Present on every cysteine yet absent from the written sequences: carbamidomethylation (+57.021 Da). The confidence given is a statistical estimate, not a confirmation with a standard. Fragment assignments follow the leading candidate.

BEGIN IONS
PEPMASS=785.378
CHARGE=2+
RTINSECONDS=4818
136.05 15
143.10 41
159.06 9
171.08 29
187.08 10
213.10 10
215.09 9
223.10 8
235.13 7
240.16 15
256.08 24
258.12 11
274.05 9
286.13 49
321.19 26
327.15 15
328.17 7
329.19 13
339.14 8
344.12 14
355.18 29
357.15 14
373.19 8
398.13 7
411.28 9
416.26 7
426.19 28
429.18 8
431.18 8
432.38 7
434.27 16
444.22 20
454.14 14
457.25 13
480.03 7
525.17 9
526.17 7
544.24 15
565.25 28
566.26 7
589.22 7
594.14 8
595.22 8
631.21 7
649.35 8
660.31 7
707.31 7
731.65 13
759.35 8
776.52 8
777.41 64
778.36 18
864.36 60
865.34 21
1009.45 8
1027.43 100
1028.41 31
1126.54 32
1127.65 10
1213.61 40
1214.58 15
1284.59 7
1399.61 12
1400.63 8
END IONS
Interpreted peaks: y3 321.19, y4 434.27, y5 565.25, y7 777.41, y8 864.36, y9 1027.43, y10 1126.54, y11 1213.61, y12 1284.59, y13 1399.61, b2 171.08, b3 286.13, b4 357.15, b5 444.22, y7-H2O 759.35, y9-H2O 1009.45, b4-H2O 339.14, b5-H2O 426.19, b6-H2O 525.17, a2 143.10, a3 258.12, a4 329.19, p-H2O++ 776.52, immonium Y 136.05, y5 M+1 566.26, y7 M+1 778.36, y8 M+1 865.34, y9 M+1 1028.41, y10 M+1 1127.65, y11 M+1 1214.58, y13 M+1 1400.63
Putative IDs:
1) AVDASVYSPDMLSSK - firm, 99%
Mods: none
Elemental formula: C67H108N16O25S
Theoretical neutral mass: 1568.7392 Da
Explained intensity: 69%
Bond coverage: 10 of 14
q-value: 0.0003
Observed mass: 1568.741 Da
Order not fixed by the main ion series: A1-V2, P9-D10, S13-K15

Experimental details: Species sampled: Solanum lycopersicum. The sample: strain: Micro-Tom; material: fruit plastoglobules. Enzymatic digestion was performed using trypsin. For these measurements the instrument was Orbitrap Exploris 480. MS2 resolution: low (0.5 m/z tolerance).